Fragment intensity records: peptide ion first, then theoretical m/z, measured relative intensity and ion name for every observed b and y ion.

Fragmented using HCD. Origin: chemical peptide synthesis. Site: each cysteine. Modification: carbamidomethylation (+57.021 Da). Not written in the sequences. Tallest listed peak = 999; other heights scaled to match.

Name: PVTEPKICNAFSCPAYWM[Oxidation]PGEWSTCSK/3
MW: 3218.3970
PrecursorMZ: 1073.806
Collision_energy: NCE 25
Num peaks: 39
197.128 67 b2
234.145 27 y2
298.176 54 b3
394.175 54 y3
427.219 149 b4
495.223 67 y4
526.229 67 y9++
555.784 40 b10++
582.255 135 y5
599.747 67 y10++
629.318 54 b11++
672.834 40 b12++
692.787 54 y11++
752.850 95 b13++
765.451 27 b7
768.334 135 y6
774.318 54 y12++
801.376 13 b14++
836.895 122 b15++
858.363 257 y14++
897.377 27 y7
918.426 108 b16++
938.379 67 y15++
954.399 54 y8
1011.466 67 b17++
1039.524 40 b9
1051.451 999 y9
1084.984 122 b18++
1110.561 81 b10
1198.487 216 y10
1257.630 81 b11
1344.662 67 b12
1384.566 216 y11
1504.692 122 b13
1547.629 54 y12
1618.667 13 y13
1672.782 27 b15
1715.719 95 y14
1835.845 13 b16

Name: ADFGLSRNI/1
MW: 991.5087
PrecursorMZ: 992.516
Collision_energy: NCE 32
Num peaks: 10
246.145 20 y2
391.161 70 b4
402.246 20 y3
489.278 10 y4
504.245 40 b5
591.277 20 b6
659.383 10 y6
747.378 70 b7
806.452 999 y7
861.421 40 b8

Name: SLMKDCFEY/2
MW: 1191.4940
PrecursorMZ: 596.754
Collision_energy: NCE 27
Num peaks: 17
182.081 999 y1
201.123 500 b2
311.124 70 y2
332.164 40 b3
368.162 50 b6++
441.696 30 b7++
458.192 20 y3
460.259 10 b4
506.217 60 b8++
575.286 90 b5
618.223 20 y4
735.316 360 b6
861.345 240 y6
882.385 460 b7
992.385 749 y7
1011.427 539 b8
1105.469 10 y8

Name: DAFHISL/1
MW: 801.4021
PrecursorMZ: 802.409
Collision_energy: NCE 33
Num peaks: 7
187.071 10 b2
334.140 20 b3
469.277 120 y4
471.199 999 b4
584.283 260 b5
616.345 20 y5
671.315 70 b6

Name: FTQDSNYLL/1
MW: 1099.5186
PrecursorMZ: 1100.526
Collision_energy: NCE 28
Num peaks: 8
249.123 100 b2
377.182 120 b3
492.209 410 b4
579.241 210 b5
693.284 340 b6
852.410 70 y7
856.347 999 b7
969.431 290 b8